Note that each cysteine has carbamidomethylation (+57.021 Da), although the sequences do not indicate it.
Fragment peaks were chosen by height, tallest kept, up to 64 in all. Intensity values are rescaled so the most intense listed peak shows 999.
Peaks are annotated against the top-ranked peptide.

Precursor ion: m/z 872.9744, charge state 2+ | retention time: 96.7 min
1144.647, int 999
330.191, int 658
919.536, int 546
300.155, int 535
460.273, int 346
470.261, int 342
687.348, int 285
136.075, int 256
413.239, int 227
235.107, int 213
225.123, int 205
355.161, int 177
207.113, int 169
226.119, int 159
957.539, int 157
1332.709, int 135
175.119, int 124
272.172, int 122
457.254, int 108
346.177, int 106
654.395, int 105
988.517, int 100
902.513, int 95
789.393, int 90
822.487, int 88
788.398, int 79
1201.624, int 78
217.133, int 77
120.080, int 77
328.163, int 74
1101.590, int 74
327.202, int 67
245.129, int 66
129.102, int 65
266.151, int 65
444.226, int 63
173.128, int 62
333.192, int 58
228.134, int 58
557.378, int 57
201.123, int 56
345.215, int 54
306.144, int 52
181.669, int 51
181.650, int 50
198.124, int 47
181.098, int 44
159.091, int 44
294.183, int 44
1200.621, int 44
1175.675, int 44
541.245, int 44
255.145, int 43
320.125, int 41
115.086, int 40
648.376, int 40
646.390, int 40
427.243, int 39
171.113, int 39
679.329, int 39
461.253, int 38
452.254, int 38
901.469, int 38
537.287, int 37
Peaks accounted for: 171.113 GL internal, 175.119 y1, 198.124 PQ-CO internal, 225.123 b2-H2O, 226.119 PQ internal, 228.134 GLG internal, 255.145 y2-NH3, 266.151 PPA internal, 272.172 y2, 300.155 b3, 327.202 VGLG internal, 413.239 b4, 452.254 b5-H2O, 460.273 y9 2+, 470.261 b5, 654.395 y6, 822.487 y8, 902.513 y9-NH3, 919.536 y9, 1144.647 y11, 1332.709 y13
Best candidate: [+42.0106]-TVGLGMPQPPAPTLAPR
Reliability: 0.99
Mods: acetylation on the N-terminus
Precursor mass error: +0.0 ppm
Matched intensity: 52%
Species: Mycobacterium tuberculosis
Residues whose order the peaks leave open: T1-G3, P7-Q8, P10-A11, P12-A15

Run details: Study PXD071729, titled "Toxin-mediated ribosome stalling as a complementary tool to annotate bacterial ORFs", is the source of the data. This sample is of Mycobacterium tuberculosis H37Rv origin. The protease used was trypsin. The peptides were measured on Orbitrap Eclipse.